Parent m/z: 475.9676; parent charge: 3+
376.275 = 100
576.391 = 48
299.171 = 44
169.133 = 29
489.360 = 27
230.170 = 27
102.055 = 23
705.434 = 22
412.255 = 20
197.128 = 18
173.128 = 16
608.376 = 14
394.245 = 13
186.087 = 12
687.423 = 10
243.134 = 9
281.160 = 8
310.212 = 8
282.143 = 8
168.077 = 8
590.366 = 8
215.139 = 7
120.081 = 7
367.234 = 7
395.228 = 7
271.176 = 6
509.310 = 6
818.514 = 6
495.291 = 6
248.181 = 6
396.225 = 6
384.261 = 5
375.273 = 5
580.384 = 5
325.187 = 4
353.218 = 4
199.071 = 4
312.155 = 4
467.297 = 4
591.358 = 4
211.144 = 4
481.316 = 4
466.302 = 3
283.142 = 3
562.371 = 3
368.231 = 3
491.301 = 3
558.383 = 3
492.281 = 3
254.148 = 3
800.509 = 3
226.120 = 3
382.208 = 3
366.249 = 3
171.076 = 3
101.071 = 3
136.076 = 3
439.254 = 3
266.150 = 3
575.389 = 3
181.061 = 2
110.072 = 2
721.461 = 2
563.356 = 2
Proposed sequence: QGLLPVLESLK[+229.1629] (near certain)
Formula: C63[13C]4H117N14[15N]O18 | Precursor error: +0.3 ppm | Backbone bonds with an ion: 9 of 10 | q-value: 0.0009 | Taxon: Bos taurus | Measured neutral mass: 1424.881 Da
Explained peaks: 101.07 [a1], 102.06 [immonium E], 168.08 [b2-H2O], 169.13 [internal PV-CO], 186.09 [b2], 197.13 [internal PV], 211.14 [internal LP], 215.14 [internal LE-CO], 230.17 [tag ion], 243.13 [internal LE], 271.18 [a3], 281.16 [b3-H2O], 282.14 [b3-NH3], 299.17 [b3], 310.21 [internal LPV], 353.22 [y4++], 376.28 [y1], 384.26 [a4], 394.25 [b4-H2O], 395.23 [b4-NH3], 412.26 [b4], 439.25 [internal PVLE], 481.32 [a5], 489.36 [y2], 491.30 [b5-H2O], 492.28 [b5-NH3], 509.31 [b5], 558.38 [y3-H2O], 576.39 [y3], 580.38 [a6], 590.37 [b6-H2O], 608.38 [b6], 687.42 [y4-H2O], 705.43 [y4], 721.46 [b7], 800.51 [y5-H2O], 818.51 [y5]

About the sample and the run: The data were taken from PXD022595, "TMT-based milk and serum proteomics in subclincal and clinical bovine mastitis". The origin of the sample is Bos taurus. Recorded for this sample: material: serum. Cleaved with trypsin. Data acquired on Q Exactive.